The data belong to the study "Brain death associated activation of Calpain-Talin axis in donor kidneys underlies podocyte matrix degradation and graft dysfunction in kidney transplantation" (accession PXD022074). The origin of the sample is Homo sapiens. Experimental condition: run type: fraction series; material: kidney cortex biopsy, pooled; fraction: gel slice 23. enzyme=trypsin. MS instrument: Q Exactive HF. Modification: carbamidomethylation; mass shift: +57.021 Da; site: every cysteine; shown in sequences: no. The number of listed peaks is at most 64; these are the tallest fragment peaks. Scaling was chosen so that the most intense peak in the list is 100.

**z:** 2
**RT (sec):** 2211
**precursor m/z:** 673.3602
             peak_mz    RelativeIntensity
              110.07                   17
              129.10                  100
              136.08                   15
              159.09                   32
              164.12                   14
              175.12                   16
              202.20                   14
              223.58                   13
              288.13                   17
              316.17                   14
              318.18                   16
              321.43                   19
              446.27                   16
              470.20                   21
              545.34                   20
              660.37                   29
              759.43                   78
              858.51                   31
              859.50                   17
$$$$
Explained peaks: 129.10 = y1-18; 159.09 = immonium W; 288.13 = internal-TW; 318.18 = y3; 446.27 = y4; 470.20 = b4-18; 545.34 = y5; 660.37 = y6; 759.43 = y7; 858.51 = y8
Hits:
1. EATWVVDVKNGK [firm, 99%]
Modifications: none | Calculated monoisotopic mass: 1344.7038 Da | Protein: Sterol carrier protein 2 (SCP2, P22307) | Taxon: Homo sapiens | Measured neutral mass: 1344.706 Da | Order not fixed by the main ion series: E1-W4, N10-K12